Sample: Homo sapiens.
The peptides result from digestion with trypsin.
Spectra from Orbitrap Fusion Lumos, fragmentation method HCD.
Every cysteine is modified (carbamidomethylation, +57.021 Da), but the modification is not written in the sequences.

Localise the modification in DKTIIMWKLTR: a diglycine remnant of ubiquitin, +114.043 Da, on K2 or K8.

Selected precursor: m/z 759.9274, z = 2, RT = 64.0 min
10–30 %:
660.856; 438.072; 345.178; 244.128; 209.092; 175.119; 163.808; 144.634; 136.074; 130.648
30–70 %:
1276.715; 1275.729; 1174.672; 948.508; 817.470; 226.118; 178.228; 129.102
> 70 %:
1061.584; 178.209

K8 is the site: DKTIIMWK[+114.0429]LTR. The ion evidence from y5 at 817.470, y6 at 948.508 and y7 at 1061.584 matches a modified K8 and not a modification on K2.

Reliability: high, 99%
Marked peaks: 175.119 = y1, 226.118 = b2-18, 244.128 = b2, 345.178 = b3, 817.470 = y5, 948.508 = y6, 1061.584 = y7, 1174.672 = y8, 1275.729 = y9